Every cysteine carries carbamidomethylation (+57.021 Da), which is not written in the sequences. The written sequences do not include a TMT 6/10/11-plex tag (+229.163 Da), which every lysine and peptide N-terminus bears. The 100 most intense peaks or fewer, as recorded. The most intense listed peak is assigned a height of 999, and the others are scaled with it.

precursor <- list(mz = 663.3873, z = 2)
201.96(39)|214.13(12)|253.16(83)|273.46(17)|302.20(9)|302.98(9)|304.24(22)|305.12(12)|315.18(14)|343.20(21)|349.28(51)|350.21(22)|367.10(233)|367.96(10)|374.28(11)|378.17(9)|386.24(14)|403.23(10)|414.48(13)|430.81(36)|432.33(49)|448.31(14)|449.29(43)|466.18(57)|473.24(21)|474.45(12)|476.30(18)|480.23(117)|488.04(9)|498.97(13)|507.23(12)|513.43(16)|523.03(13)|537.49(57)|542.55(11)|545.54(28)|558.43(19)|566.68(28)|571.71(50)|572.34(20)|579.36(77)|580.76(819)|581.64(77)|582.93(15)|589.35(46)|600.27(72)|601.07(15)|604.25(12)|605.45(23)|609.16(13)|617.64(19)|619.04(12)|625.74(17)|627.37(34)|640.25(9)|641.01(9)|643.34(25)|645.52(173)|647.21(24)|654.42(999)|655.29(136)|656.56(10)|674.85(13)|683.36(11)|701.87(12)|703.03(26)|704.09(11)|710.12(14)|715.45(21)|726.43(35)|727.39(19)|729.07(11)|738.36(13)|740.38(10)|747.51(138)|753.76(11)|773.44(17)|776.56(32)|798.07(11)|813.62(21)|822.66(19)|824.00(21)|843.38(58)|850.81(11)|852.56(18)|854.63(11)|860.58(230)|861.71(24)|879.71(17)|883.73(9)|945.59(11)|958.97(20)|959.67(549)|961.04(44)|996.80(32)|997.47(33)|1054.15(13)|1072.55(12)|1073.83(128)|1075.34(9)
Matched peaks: 253.16 = y2 | 343.20 = b1 | 349.28 = y3-H2O | 367.10 = y3 | 367.96 = y3 isotope | 449.29 = y4-NH3 | 466.18 = y4 | 572.34 = a4 | 579.36 = y5 | 654.42 = parent-H2O^2+ | 726.43 = y6 | 727.39 = y6 isotope | 747.51 = b5 | 860.58 = b6 | 861.71 = b6 isotope | 959.67 = b7 | 1073.83 = b8
What it could be:
- LGSLFLVNSF, probability 0.99
Mods: only the fixed ones; Monoisotopic mass: 1324.7594 Da; Error: +0.5 ppm; Matched intensity: 49%; Bonds covered: 6 of 9; From protein: Maspardin (PAPYR_4260, A0ABQ8UPT6); Position in protein: 134-143; Organism: Paratrimastix pyriformis; Observed mass: 1324.760 Da; Order taken from the database: G2-L4, S9-F10

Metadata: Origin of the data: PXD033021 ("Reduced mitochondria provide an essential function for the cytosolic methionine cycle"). This sample is of Paratrimastix pyriformis origin. Conditions of this sample: material: cells; tmt channels: differential centrifugation subcellular fractions (LOPIT). Proteolysis was carried out with trypsin. The mass spectrometer used was Orbitrap Fusion, with CID as the fragmentation method. Fragment masses are of low resolution, good to about 0.5 m/z.